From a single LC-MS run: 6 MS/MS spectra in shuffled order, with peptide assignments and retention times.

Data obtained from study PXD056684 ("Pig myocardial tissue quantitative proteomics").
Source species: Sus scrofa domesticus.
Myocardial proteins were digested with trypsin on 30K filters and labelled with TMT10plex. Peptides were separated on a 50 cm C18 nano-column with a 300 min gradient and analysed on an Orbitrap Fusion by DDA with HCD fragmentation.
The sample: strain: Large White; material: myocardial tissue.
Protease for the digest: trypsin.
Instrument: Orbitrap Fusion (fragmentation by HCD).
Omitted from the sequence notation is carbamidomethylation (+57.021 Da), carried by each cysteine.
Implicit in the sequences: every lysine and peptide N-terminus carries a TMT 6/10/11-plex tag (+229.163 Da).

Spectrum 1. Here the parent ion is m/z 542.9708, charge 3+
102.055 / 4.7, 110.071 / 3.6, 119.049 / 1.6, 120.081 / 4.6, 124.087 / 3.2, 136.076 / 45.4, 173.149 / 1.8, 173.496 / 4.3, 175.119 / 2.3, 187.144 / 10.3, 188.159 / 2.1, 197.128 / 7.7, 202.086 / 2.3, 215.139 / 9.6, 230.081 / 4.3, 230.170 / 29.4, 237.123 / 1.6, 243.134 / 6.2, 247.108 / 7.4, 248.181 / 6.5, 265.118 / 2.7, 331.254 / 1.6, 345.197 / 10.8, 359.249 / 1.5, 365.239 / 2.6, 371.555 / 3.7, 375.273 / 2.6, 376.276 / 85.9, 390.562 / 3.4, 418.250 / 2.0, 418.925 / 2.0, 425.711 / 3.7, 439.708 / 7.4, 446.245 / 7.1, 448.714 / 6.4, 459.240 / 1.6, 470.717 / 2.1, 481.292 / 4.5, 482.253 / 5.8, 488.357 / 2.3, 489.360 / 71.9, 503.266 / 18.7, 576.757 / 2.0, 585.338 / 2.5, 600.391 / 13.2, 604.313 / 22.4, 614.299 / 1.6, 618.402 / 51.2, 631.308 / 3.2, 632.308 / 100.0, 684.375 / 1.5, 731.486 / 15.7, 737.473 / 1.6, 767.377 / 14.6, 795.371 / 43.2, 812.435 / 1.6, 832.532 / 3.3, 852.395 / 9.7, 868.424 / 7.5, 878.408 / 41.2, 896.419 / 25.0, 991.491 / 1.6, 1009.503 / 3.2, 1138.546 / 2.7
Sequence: DTGEYTLELK (confident)
Labelled peaks: imm(E) = 102.06 | imm(Y) = 136.08 | int(TL-CO) = 187.14 | int(TL-H2O) = 197.13 | int(TL) = 215.14 | whole tag = 230.17 | int(YT-CO) = 237.12 | int(LE) = 243.13 | int(YT-H2O) = 247.11 | int(YT) = 265.12 | b1 = 345.20 | y1-NH3 = 359.25 | y1 = 376.28 | a2 = 418.25 | b2 = 446.25 | y2 = 489.36 | b3 = 503.27 | y3-H2O = 600.39 | a4 = 604.31 | b4-H2O = 614.30 | y3 = 618.40 | b4 = 632.31 | y4 = 731.49 | a5 = 767.38 | b5 = 795.37 | y5 = 832.53 | a6 = 868.42 | b6-H2O = 878.41 | b6 = 896.42 | b7-H2O = 991.49 | b7 = 1009.50 | b8 = 1138.55
RT: 108.7 min

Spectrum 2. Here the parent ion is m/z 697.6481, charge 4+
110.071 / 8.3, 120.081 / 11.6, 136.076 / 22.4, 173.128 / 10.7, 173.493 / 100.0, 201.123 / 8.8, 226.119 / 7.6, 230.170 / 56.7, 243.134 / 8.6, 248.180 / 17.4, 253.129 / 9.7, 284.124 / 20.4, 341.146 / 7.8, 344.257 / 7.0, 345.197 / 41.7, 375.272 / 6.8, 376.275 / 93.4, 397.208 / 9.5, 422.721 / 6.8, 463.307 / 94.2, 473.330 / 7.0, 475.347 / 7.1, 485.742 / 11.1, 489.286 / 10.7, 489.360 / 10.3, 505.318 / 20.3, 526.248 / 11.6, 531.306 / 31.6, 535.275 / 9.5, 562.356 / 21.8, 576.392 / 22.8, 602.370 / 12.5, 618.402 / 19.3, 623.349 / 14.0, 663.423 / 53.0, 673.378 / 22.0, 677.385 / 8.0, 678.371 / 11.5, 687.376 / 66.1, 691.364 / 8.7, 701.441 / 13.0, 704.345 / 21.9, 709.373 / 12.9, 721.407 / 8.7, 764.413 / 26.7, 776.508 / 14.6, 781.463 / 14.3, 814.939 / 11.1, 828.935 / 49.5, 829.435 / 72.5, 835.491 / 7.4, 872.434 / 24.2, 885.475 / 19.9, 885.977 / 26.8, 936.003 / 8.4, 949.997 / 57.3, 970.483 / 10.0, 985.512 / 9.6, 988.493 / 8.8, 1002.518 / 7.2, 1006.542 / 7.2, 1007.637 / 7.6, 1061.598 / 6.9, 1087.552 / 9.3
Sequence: DPFDKPSQPGELEILSISK (confident)
Labelled peaks: imm(F) = 120.08 | int(LS-CO) = 173.13 | int(LS) = 201.12 | int(QP) = 226.12 | whole tag = 230.17 | int(EL) = 243.13 | int(PGE) = 284.12 | b1 = 345.20 | y1 = 376.28 | int(PGEL) = 397.21 | y2 = 463.31 | int(PGELE) = 526.25 | b5(2+) = 531.31 | y3 = 576.39 | b7(2+) = 623.35 | y4 = 663.42 | b8-H2O(2+) = 678.37 | b8(2+) = 687.38 | b4 = 704.35 | b10(2+) = 764.41 | y5 = 776.51 | b11(2+) = 828.94 | b11(2+) M+1 = 829.44 | b12(2+) = 885.48 | b12(2+) M+1 = 885.98 | b13(2+) = 950.00 | b14(2+) = 1006.54 | b5 = 1061.60
RT: 189.2 min

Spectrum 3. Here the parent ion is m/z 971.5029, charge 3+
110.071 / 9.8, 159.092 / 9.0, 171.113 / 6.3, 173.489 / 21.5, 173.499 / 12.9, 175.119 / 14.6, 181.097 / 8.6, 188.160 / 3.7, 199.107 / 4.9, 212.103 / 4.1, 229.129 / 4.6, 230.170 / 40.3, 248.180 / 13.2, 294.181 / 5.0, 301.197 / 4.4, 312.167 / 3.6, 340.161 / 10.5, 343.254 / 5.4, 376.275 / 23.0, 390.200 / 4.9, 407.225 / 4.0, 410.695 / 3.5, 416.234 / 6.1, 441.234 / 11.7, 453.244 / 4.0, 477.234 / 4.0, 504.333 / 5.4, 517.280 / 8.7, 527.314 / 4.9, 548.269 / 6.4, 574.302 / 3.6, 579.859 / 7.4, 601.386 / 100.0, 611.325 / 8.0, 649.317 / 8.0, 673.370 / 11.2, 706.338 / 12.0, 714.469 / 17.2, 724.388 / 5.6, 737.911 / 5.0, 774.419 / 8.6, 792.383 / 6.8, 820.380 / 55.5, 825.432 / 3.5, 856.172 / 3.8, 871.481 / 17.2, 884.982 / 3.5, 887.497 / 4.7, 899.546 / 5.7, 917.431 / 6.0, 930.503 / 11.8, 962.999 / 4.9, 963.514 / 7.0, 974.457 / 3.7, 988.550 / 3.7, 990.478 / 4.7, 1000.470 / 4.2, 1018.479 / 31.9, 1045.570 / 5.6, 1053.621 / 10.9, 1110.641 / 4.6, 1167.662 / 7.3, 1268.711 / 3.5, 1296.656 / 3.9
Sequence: CSATGNPTPTLEWTGGPGGQLPQK (confident)
Labelled peaks: imm(W) = 159.09 | int(PT-CO) = 171.11 | int(PT-H2O) = 181.10 | int(PT) = 199.11 | int(NP) = 212.10 | whole tag = 230.17 | y3(2+) = 301.20 | int(PGGQ) = 340.16 | y1 = 376.28 | b1 = 390.20 | int(PTLE) = 441.23 | int(PGGQL) = 453.24 | b2 = 477.23 | y2 = 504.33 | y8(2+) = 527.31 | b3 = 548.27 | y3 = 601.39 | b4 = 649.32 | b5 = 706.34 | y4 = 714.47 | a6 = 792.38 | b6 = 820.38 | y6 = 899.55 | b7 = 917.43 | b8-H2O = 1000.47 | b8 = 1018.48 | y8 = 1053.62 | y9 = 1110.64 | y10 = 1167.66 | y11 = 1268.71
RT: 138.0 min

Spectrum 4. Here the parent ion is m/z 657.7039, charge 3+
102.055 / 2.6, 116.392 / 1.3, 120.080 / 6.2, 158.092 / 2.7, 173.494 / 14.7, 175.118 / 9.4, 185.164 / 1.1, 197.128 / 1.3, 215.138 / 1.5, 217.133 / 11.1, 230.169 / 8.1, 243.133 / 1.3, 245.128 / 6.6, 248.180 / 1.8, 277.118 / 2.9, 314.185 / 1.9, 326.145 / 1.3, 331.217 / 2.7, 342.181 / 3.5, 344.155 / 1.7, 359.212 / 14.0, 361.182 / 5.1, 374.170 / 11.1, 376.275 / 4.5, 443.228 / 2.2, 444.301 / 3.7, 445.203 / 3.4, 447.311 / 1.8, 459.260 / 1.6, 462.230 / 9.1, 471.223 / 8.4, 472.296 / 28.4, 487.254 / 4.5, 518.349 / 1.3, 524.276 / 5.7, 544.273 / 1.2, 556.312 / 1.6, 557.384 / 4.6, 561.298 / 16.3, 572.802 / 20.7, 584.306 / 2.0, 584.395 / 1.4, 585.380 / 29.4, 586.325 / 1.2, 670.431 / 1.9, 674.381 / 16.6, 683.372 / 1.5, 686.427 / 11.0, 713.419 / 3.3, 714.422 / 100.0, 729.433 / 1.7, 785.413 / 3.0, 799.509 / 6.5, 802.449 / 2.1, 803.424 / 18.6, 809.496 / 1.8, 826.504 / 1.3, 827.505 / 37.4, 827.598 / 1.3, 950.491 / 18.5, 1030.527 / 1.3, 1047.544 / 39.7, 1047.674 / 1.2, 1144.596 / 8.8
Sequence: ELIELPPFEIVTGER (confident)
Labelled peaks: imm(E) = 102.06 | imm(F) = 120.08 | y1-NH3 = 158.09 | y1 = 175.12 | int(IE-CO) = 215.14 | int(PF-CO) = 217.13 | whole tag = 230.17 | int(IE) = 243.13 | int(PF) = 245.13 | int(FE) = 277.12 | a1 = 331.22 | int(PPF) = 342.18 | y3-NH3 = 344.16 | b1 = 359.21 | y3 = 361.18 | int(PFE) = 374.17 | a2 = 444.30 | y4-NH3 = 445.20 | y4 = 462.23 | int(PPFE) = 471.22 | b2 = 472.30 | int(PFEI) = 487.25 | y9(2+) = 524.28 | y5-NH3 = 544.27 | a3 = 557.38 | y5 = 561.30 | y10(2+) = 572.80 | int(PPFEI) = 584.31 | b3 = 585.38 | int(PFEIV) = 586.33 | y6 = 674.38 | int(PPFEIV) = 683.37 | a4 = 686.43 | b4 = 714.42 | y7-H2O = 785.41 | a5 = 799.51 | y7 = 803.42 | b5-H2O = 809.50 | b5 = 827.51 | y8 = 950.49 | y9-NH3 = 1030.53 | y9 = 1047.54 | y10 = 1144.60
RT: 253.3 min

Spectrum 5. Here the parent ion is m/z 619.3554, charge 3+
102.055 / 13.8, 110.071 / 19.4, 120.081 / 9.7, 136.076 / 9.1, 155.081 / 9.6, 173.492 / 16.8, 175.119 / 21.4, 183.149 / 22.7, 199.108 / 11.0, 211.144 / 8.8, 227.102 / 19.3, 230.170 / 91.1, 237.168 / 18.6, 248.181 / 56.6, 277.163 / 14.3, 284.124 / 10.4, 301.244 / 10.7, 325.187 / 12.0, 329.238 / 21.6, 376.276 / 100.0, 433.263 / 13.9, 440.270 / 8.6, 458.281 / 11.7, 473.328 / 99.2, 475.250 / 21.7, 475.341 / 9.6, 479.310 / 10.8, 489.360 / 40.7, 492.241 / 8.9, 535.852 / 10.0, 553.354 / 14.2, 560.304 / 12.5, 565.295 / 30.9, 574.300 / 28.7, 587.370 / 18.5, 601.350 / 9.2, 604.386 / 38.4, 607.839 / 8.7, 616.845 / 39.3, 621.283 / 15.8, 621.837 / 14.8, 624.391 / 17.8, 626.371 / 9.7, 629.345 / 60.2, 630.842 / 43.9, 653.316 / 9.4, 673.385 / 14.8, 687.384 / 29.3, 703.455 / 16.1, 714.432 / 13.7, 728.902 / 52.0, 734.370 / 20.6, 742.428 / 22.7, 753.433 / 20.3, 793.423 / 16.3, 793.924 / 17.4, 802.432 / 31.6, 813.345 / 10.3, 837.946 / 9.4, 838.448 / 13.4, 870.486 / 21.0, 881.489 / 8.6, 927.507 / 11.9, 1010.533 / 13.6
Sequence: VEGNLQGPEVDLK (confident)
Labelled peaks: imm(E) = 102.06 | whole tag = 230.17 | int(GPE) = 284.12 | a1 = 301.24 | b1 = 329.24 | y1 = 376.28 | b2-H2O = 440.27 | b2 = 458.28 | y2 = 489.36 | a4 = 601.35 | y3 = 604.39 | b4 = 629.35 | y4 = 703.46 | a5 = 714.43 | b5 = 742.43 | b6 = 870.49 | b7 = 927.51
RT: 112.9 min

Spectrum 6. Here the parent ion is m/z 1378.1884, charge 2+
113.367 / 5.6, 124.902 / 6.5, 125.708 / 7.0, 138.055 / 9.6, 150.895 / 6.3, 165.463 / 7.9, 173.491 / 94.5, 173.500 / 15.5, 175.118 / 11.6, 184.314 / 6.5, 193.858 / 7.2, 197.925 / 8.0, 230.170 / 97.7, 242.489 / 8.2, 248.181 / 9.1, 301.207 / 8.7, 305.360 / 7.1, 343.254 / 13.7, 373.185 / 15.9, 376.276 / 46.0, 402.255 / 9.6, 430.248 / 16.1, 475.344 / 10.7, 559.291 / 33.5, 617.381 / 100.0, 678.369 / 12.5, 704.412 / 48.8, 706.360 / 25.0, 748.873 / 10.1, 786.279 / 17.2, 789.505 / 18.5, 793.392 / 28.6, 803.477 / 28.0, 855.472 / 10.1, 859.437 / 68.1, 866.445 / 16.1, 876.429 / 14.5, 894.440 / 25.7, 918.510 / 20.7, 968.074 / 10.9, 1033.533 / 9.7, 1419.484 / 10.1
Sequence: AEEFSTPFQVEEVDDVSPGSK (confident)
Labelled peaks: whole tag = 230.17 | b1 = 301.21 | int(PFQ) = 373.19 | y1 = 376.28 | a2 = 402.26 | b2 = 430.25 | b3 = 559.29 | y4 = 617.38 | a4 = 678.37 | y5 = 704.41 | b4 = 706.36 | b5 = 793.39 | y6 = 803.48 | a6 = 866.45 | b6-H2O = 876.43 | b6 = 894.44 | y7 = 918.51 | y8 = 1033.53
RT: 177.3 min